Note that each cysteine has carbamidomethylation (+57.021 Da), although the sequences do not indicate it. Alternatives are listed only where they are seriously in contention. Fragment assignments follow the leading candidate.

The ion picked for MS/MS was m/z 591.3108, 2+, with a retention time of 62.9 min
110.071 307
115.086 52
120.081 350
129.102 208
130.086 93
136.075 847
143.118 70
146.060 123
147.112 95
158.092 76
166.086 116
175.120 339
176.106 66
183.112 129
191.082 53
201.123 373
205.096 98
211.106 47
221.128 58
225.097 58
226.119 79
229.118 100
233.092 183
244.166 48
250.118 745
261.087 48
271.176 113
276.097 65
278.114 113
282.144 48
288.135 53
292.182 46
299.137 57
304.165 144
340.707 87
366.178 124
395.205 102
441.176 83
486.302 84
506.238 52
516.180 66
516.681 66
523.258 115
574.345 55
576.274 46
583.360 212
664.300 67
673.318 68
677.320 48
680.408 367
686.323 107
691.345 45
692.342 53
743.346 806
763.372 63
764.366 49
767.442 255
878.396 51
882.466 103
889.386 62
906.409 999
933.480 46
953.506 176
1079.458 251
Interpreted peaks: y1 +R (175.120) | y4 +PLT (486.302) | y5 +P (583.360) | y5(2+) (292.182) | y6 +P (680.408) | y6(2+) (340.707) | y7 +S (767.442) | y8 +D (882.466) | y9 +A (953.506) | b2 +EV (229.118) | y1-NH3 (158.092) | b2-H2O (211.106) | b3-H2O (282.144) | a2 (201.123)
Ranking:
1) EVADSPPPLTR	99%
Molecular formula: C51H84N14O18; Precursor mass error: -1.5 ppm; Matched intensity: 23%; Cleavages seen: 7 of 10
Further peaks fit a co-eluting peptide: NYYGYQGYR [z=2] - b2 (278.114) | y3 (395.205) | b3 (441.176) | y5 (686.323) | y6 (743.346) | y7 (906.409)

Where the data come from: The biological source of the sample is Mus musculus. The digest was prepared with trypsin. The mass spectrometer used was Orbitrap Exploris 480, with HCD as the fragmentation method.